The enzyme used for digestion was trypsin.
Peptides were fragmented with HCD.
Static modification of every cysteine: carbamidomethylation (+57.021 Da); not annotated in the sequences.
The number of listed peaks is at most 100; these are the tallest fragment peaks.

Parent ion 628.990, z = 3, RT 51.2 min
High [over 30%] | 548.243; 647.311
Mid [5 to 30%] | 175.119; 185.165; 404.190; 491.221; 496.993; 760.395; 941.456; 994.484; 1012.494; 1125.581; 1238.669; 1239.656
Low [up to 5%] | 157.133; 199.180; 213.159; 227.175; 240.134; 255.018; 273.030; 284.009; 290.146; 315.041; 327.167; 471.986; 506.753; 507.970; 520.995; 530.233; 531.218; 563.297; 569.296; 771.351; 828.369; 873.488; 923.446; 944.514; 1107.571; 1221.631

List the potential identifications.
(pyro)-QKSELSDGIAILVGSNDR
Match confidence: good, 90%

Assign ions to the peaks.
175.12 [y1] | 290.15 [y2] | 404.19 [y3] | 491.22 [y4] | 548.24 [y5] | 647.31 [y6] | 760.40 [y7] | 873.49 [y8] | 944.51 [y9] | 240.13 [b2] | 327.17 [b3] | 569.30 [b5] | 771.35 [b7] | 828.37 [b8] | 941.46 [b9] | 1012.49 [b10] | 506.75 [b10(2+)] | 1125.58 [b11] | 563.30 [b11(2+)] | 1238.67 [b12] | 530.23 [y5-H2O] | 531.22 [y5-NH3] | 923.45 [b9-H2O] | 994.48 [b10-H2O] | 1107.57 [b11-H2O] | 1221.63 [b12-NH3] | 185.17 [int. LV-CO] | 199.18 [int. IL-CO] | 213.16 [int. LV] | 227.18 [int. IL]

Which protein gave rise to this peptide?
Tripartite motif-containing protein 55 (TRIM55, Q9BYV6), residues 168 to 185.

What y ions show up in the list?
y1, y2, y3, y4, y5, y6, y7, y8 and y9.

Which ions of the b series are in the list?
b2, b3, b5, b7, b8, b9, b10, b11 and b12.